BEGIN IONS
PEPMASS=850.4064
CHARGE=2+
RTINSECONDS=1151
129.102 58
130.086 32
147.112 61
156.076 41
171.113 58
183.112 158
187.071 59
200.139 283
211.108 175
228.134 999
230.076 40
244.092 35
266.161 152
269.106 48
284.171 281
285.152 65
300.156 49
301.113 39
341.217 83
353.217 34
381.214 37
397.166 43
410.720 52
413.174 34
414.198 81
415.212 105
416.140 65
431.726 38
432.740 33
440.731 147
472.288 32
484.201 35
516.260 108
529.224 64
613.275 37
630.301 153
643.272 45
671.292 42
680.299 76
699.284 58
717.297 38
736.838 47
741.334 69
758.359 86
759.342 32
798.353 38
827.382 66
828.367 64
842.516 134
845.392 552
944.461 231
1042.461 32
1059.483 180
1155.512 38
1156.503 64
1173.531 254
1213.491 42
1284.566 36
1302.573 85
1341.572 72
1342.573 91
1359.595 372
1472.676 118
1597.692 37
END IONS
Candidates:
  INLGENDVSQNTMHK	99%
Theoretical neutral mass: 1698.7995 Da | Error: -0.8 ppm | Matched intensity: 83% | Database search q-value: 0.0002 | Taxon: Plasmodium falciparum
Interpreted peaks:
mz,ion
228.13,b2
845.39,y7
1359.60,y12
200.14,a2
284.17,y2
1173.53,y10
944.46,y8
1059.48,y9
211.11,b2-NH3
630.30,y5
266.16,y2-H2O
1472.68,y13
516.26,y4
415.21,y3
1342.57,y12-NH3
758.36,y6
1302.57,y11
341.22,b3
414.20,y7-H2O 2+
680.30,y12 2+
1341.57,y12-H2O
741.33,y6-NH3
827.38,y7-H2O
416.14,int. GEND
1156.50,y10-NH3
828.37,y7-NH3
147.11,y1
187.07,int. GE
171.11,int. LG
129.10,y1-H2O
300.16,int. LGE
269.11,int. MH
736.84,y13 2+
643.27,y11-NH3 2+
671.29,y12-H2O 2+
230.08,int. ND
301.11,int. GEN
1155.51,y10-H2O
613.28,y5-NH3
381.21,b4-NH3
1284.57,y11-H2O
244.09,int. EN
1042.46,y9-NH3
130.09,y1-NH3

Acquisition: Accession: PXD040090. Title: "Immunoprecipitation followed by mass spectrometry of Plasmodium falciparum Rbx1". Sample species: Plasmodium falciparum 3D7. Conditions of this sample: treatment: Myc-Trap immunoprecipitation; extract: anti-Myc immunoprecipitate eluate. Proteins were digested with trypsin. Instrument and fragmentation method: Q Exactive HF, HCD.